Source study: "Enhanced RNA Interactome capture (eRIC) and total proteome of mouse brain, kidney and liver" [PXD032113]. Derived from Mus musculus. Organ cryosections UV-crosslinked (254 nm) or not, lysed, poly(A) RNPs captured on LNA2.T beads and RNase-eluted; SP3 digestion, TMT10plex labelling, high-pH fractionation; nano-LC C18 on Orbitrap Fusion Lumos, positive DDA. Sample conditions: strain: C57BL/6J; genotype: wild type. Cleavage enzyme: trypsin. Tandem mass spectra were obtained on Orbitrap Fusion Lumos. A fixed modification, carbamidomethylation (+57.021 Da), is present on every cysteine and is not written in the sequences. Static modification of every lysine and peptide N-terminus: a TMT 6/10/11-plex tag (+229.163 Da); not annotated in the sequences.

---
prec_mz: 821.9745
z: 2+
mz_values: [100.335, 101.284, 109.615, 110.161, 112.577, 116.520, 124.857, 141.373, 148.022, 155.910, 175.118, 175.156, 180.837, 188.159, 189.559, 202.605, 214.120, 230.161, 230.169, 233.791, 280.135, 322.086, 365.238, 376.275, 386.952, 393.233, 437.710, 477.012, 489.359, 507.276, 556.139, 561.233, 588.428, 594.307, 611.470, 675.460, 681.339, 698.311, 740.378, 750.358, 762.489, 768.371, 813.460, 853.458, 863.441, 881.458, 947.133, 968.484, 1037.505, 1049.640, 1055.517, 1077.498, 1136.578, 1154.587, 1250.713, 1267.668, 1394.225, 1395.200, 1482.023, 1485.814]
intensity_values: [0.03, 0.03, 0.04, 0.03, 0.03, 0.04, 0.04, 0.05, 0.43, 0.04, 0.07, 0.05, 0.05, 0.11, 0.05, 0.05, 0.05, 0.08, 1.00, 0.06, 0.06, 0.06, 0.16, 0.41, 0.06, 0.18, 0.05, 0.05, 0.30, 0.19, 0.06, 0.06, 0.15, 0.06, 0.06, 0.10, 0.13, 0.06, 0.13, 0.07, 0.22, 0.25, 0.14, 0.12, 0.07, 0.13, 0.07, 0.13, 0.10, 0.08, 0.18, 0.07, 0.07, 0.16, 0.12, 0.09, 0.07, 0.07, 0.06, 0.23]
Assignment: YNSSSISSVLK (confident)
Mods: only the fixed ones
Error: +0.1 ppm
Bonds covered: 10 of 10
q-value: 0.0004
Source protein: RNA-binding protein FXR2 (Fxr2, Q9WVR4)
Residues: 503-513
Precursor neutral mass: 1641.934 Da
Residues whose order the peaks leave open: none
Ions assigned:
230.169,intact tag
376.275,y1
489.359,y2
768.371,b5
762.489,y5
507.276,b2
393.233,b1
1055.517,b8
365.238,a1
1154.587,b9
588.428,y3
813.460,precursor-NH3²⁺
968.484,b7
681.339,b4
881.458,b6
740.378,a5
853.458,a6
1250.713,y10
1037.505,b8-H2O
675.460,y4
1267.668,b10
1049.640,y8
863.441,b6-H2O
750.358,b5-H2O
1136.578,b9-H2O
594.307,b3